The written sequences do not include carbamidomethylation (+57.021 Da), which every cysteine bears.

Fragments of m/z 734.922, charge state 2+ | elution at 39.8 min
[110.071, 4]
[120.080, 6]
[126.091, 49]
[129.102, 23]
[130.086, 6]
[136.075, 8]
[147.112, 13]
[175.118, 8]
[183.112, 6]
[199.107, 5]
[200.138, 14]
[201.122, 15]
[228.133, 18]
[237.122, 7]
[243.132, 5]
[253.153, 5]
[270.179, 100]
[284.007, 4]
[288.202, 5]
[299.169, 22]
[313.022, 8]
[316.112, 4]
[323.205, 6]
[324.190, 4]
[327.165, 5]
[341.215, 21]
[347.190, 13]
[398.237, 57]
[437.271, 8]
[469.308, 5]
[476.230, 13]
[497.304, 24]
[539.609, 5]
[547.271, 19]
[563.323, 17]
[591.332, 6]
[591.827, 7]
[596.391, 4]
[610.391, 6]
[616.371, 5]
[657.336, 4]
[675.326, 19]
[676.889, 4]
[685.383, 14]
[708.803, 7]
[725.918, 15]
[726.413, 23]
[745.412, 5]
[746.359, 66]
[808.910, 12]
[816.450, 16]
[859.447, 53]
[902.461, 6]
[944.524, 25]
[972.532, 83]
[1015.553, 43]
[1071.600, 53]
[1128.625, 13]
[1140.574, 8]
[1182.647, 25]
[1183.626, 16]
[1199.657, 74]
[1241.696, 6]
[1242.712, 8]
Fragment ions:
147.112 → y1
347.190 → y3
476.230 → y4
547.271 → y5
675.326 → y6
746.359 → y7
859.447 → y8
972.532 → y9
1071.600 → y10
1199.657 → y11
685.383 → y12^2
270.179 → b2
398.237 → b3
497.304 → b4
610.391 → b5
129.102 → y1-H2O
130.086 → y1-NH3
591.332 → y11-H2O^2
253.153 → b2-NH3
469.308 → a4
725.918 → prec-H2O^2
200.138 → internal QV-CO
228.133 → internal QV
299.169 → internal K(+42.01)Q
341.215 → internal QVL
126.091 → imm. K(ac)-NH3
726.413 → prec-H2O^2+i
Sequence: VK(+42.01)QVLLAQAEAEK (prob. 60%); or (+42.01)-VKQVLLAQAEAEK (prob. 40%)
Source protein: Flotillin-2 (FLOT2, Q14254)
Precursor neutral mass: 1467.829 Da

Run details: Source organism: Homo sapiens. The proteins were cleaved with trypsin. Fragmentation | HCD.